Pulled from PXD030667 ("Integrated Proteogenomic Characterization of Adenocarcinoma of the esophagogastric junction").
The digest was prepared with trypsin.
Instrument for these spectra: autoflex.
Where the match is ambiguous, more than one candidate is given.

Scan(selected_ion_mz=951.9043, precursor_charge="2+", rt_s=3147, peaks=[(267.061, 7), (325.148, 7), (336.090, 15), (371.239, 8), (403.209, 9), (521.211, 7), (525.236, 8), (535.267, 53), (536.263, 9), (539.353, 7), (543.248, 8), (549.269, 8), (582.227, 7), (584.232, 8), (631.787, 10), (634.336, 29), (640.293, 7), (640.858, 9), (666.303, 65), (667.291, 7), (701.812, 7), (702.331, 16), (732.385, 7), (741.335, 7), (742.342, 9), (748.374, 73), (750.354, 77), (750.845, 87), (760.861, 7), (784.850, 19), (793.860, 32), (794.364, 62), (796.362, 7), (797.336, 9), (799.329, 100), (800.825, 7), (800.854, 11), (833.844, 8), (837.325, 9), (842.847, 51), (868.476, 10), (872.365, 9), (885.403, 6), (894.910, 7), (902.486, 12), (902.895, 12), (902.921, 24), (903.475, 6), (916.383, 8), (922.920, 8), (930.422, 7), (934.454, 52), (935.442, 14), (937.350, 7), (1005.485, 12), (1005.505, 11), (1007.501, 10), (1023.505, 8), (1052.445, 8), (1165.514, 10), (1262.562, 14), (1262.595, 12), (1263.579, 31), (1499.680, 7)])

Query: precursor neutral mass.
1901.794 Da, where the mass equals 2 times (m/z − 1.00728).

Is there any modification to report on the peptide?
Yep: phosphorylation on S6, carbamidomethylation on C8 and carbamidomethylation on C13.

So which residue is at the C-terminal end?
Arginine (R).

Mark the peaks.
535.267 is y(4)+, 634.336 is y(5)+, 748.374 is y(6)+, 934.454 is y(7)+, 1005.485 is y(8)+, 1165.514 is y(9)+, 1262.562 is y(10)+, 631.787 is y(10)++, 799.329 is y(13)++, 842.847 is y(14)++, 916.383 is y(15)++, 666.303 is y(11)-H3PO4++, 701.812 is y(12)-H3PO4++, 1499.680 is y(13)-H3PO4+, 750.354 is y(13)-H3PO4++, 793.860 is y(14)-H3PO4++, 833.844 is y(14)-H2O++, 543.248 is b(6)-H3PO4+, 640.293 is b(7)-H3PO4+, 902.921 is prec-H3PO4++

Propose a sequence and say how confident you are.
AFSPAS[Phospho]PC[Carbamidomethyl]AWNVC[Carbamidomethyl]VTR
ID confidence: confident

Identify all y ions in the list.
y4, y5, y6, y7, y8, y9, y10, y13, y14 and y15.

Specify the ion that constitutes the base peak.
m/z 799.329 is due to y(13)++, that is, the last 13 residues (PASPCAWNVCVTR), charge 2+.

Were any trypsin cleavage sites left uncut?
The peptide contains none.

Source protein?
Isoform 2 of Serine/threonine-protein phosphatase 6 regulatory subunit 2 (PPP6R2, O75170-2), residues 765 to 780; the same sequence is also encoded elsewhere (other genes: 2).